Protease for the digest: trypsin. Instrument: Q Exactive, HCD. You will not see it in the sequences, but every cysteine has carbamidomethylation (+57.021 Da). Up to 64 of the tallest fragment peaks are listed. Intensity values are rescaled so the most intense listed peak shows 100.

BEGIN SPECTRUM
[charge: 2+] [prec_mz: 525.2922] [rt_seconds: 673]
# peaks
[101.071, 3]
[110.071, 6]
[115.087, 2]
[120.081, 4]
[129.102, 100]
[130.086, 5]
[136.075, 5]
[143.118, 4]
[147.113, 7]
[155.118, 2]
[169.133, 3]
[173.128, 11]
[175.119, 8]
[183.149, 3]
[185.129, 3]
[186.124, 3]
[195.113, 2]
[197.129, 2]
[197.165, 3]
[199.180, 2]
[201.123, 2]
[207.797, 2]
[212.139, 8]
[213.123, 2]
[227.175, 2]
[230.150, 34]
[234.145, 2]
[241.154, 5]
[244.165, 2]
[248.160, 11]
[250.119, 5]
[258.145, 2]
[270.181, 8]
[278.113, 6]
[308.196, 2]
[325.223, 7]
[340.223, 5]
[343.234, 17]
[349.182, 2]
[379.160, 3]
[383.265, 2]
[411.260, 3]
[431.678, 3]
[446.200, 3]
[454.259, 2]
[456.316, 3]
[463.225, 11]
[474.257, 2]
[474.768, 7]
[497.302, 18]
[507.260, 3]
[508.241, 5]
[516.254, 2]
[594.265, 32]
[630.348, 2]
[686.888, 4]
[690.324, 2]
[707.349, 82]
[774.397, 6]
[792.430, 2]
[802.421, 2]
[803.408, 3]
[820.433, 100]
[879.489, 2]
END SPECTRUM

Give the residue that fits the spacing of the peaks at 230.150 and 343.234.
The two peaks differ by 113.084; this matches leucine or isoleucine (L/I), residue mass 113.084.

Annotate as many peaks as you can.
175.119 = y1; 199.180 = internal IL-28; 212.139 = b2-18; 213.123 = b2-17; 227.175 = internal IL; 230.150 = b2; 325.223 = b3-18; 343.234 = b3; 349.182 = y3; 446.200 = y4-17; 456.316 = b4; 463.225 = y4; 474.768 = y8(2+); 594.265 = y5; 690.324 = y6-17; 707.349 = y6; 802.421 = y7-18; 803.408 = y7-17; 820.433 = y7

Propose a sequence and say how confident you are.
TKILMNSSR
ID confidence: 99%

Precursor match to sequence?
The calculated m/z comes out at 525.2922, for an error of -0.1 ppm.

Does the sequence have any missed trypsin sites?
The sequence shows 1: after K2.

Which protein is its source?
Elongation factor G, mitochondrial (GFM1, Q96RP9), residues 339 to 347.

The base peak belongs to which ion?
At m/z 820.433 the ion is y7, which denotes the last 7 residues (ILMNSSR), charge 1+.